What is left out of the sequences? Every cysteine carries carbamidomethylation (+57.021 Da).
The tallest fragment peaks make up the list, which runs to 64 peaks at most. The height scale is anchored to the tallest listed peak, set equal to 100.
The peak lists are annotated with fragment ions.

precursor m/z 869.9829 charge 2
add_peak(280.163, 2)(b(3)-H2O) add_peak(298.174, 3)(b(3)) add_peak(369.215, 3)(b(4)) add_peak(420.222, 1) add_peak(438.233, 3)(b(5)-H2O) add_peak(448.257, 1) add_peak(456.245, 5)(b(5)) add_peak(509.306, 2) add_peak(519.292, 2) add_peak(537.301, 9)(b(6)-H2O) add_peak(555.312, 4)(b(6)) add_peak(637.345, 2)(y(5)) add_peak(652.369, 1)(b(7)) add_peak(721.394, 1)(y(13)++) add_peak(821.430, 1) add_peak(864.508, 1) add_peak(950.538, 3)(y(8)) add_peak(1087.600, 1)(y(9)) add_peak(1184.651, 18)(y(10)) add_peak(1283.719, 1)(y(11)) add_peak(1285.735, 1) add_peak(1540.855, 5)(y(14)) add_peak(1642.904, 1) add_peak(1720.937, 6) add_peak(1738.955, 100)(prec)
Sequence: PTVASVPHSIINGYKR - very strong
Theoretical neutral mass: 1737.9526 Da
Precursor error: -0.8 ppm
Share of listed intensity explained: 91%
Bond coverage: 8 of 15
Neutral mass: 1737.951 Da
Peptide ends: one end was not made by the enzyme
Order taken from the database: P1-T2, S9-I11, N12-R16

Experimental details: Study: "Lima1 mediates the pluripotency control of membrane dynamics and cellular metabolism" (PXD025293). The biological material was derived from Mus musculus. Proximity-biotinylated lysates (1 mg) digested with LysC/trypsin; biotinylated peptides enriched with anti-biotin antibody beads; C18 Stage tips; nanoElute C18 90 min gradient; timsTOF Pro positive mode PASEF. Digestion: trypsin. Spectrometer: timsTOF Pro. Note that fragments of known charge are reported as if singly charged.